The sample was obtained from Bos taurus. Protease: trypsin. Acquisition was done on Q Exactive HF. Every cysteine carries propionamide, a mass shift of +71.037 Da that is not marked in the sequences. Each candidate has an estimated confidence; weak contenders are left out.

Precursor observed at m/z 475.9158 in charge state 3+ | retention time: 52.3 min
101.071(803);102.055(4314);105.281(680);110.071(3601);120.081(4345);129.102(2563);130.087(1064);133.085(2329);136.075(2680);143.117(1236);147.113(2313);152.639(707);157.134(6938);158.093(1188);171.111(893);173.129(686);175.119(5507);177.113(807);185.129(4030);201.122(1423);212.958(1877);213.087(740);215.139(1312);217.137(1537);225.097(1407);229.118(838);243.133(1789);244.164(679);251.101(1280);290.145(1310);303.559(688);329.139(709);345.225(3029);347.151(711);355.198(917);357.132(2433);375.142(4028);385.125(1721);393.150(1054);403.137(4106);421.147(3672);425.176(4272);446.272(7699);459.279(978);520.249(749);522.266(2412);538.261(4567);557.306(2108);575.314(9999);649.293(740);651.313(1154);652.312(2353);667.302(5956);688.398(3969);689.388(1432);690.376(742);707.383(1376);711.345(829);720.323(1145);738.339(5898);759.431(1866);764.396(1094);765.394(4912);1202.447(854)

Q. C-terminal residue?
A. The residue is arginine (R).

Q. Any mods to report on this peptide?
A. No reportable modification.

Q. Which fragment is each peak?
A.
102.055 Imm-E
110.071 Imm-H
143.117 GI-CO internal
157.134 AL-CO internal
158.093 y1-NH3
171.111 GI internal
175.119 y1
185.129 AL internal
215.139 LE-CO internal
225.097 b2
243.133 LE internal
345.225 y3
425.176 b4
446.272 y4
520.249 b5-H2O
538.261 b5
557.306 y5-H2O
575.314 y5
649.293 b6-H2O
667.302 b6
688.398 y6
720.323 b7-H2O
738.339 b7
759.431 y7

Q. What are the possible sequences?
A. {"HSEALEALETGIR": "99%"}

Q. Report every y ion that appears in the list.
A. y1, y3, y4, y5, y6 and y7.

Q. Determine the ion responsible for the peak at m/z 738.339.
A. m/z 738.339 is b7: the first 7 residues (HSEALEA), charge 1+.

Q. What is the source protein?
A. FERM, ARHGEF and pleckstrin domain-containing protein 1 (FARP1, A0ABI0P3S2), residues 646 to 658.